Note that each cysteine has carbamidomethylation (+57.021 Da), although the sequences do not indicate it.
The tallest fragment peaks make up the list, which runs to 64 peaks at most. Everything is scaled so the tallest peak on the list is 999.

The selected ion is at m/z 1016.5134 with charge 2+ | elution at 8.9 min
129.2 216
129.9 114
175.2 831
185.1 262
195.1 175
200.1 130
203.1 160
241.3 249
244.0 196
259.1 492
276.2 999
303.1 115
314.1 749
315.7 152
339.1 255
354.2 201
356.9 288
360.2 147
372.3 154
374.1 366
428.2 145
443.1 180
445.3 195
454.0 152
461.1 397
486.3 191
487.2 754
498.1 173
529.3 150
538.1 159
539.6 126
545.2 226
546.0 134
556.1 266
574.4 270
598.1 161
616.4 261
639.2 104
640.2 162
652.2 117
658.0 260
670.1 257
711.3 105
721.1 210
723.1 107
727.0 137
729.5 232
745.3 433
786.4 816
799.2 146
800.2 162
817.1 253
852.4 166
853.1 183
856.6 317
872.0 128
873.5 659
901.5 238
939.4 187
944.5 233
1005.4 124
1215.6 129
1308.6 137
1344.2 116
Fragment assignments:
175.2,y1 +R
303.1,y2 +Q
374.1,y3 +A
487.2,y4 +I
616.4,y5 +E
745.3,y6 +E
873.5,y7 +K
944.5,y8 +A
1215.6,y11 +ALS
786.4,y14^2 +LNE
203.1,b2 +TT
461.1,b4 +EE
574.4,b5 +L
817.1,b7 +NE
185.1,b2-H2O
314.1,b3-H2O
443.1,b4-H2O
556.1,b5-H2O
670.1,b6-H2O
799.2,b7-H2O
800.2,b7-NH3
Leading candidate: TTEELNEALSAKEEIAQR
Confidence: very high
Alternatives: none close
Mods: none | Elemental formula: C84H142N24O34 | Precursor error: +0.1 ppm | Bond coverage: 12 of 17 | Order not shown by the fragments: N6-E7, A8-S10

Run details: Enzyme: trypsin. Tandem mass spectra were obtained on Orbitrap Fusion Lumos. MS2 resolution: low (0.5 m/z tolerance).